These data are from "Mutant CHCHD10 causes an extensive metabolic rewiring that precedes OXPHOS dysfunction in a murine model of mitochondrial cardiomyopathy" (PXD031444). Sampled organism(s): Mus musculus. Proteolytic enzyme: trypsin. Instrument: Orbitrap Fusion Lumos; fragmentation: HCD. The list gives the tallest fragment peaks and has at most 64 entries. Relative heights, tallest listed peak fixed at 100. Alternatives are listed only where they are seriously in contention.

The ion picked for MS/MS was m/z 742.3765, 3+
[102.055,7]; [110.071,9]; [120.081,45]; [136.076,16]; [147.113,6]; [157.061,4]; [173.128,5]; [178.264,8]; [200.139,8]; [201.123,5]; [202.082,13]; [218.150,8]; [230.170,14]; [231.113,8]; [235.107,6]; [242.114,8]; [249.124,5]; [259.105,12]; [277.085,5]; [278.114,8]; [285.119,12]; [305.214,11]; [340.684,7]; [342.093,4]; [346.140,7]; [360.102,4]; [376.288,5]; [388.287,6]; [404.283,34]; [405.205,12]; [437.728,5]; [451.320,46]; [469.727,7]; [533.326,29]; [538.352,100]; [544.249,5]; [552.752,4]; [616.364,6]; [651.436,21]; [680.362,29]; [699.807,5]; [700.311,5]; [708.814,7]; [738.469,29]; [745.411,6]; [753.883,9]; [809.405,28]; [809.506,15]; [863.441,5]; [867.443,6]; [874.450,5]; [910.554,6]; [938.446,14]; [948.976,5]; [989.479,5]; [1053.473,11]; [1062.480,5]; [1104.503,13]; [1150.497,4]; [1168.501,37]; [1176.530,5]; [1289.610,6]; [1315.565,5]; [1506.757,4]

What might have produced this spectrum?
#1 (tmtpro)-VEM(ox)EEDDFTASLSK(tmtpro)	99%

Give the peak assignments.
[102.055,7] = imm E; [110.071,9] = unassigned; [120.081,45] = imm F; [136.076,16] = unassigned; [147.113,6] = unassigned; [157.061,4] = unassigned; [173.128,5] = internal SL-CO; [178.264,8] = unassigned; [200.139,8] = unassigned; [201.123,5] = internal SL; [202.082,13] = unassigned; [218.150,8] = unassigned; [230.170,14] = unassigned; [231.113,8] = internal FT-H2O; [235.107,6] = unassigned; [242.114,8] = unassigned; [249.124,5] = internal FT; [259.105,12] = unassigned; [277.085,5] = internal EM(ox); [278.114,8] = unassigned; [285.119,12] = unassigned; [305.214,11] = intact tag; [340.684,7] = unassigned; [342.093,4] = internal EDD-H2O; [346.140,7] = unassigned; [360.102,4] = internal EDD; [376.288,5] = a(1)+; [388.287,6] = unassigned; [404.283,34] = b(1)+; [405.205,12] = unassigned; [437.728,5] = unassigned; [451.320,46] = y(1)+; [469.727,7] = unassigned; [533.326,29] = b(2)+; [538.352,100] = y(2)+; [544.249,5] = unassigned; [552.752,4] = unassigned; [616.364,6] = b(3)-CH4SO+; [651.436,21] = y(3)+; [680.362,29] = b(3)+; [699.807,5] = unassigned; [700.311,5] = unassigned; [708.814,7] = unassigned; [738.469,29] = y(4)+; [745.411,6] = unassigned; [753.883,9] = unassigned; [809.405,28] = b(4)+; [809.506,15] = y(5)+; [863.441,5] = unassigned; [867.443,6] = unassigned; [874.450,5] = b(5)-CH4SO+; [910.554,6] = y(6)+; [938.446,14] = b(5)+; [948.976,5] = unassigned; [989.479,5] = b(6)-CH4SO+; [1053.473,11] = b(6)+; [1062.480,5] = unassigned; [1104.503,13] = b(7)-CH4SO+; [1150.497,4] = b(7)-H2O+; [1168.501,37] = b(7)+; [1176.530,5] = unassigned; [1289.610,6] = unassigned; [1315.565,5] = b(8)+; [1506.757,4] = unassigned

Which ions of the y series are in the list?
y1, y2, y3, y4, y5 and y6.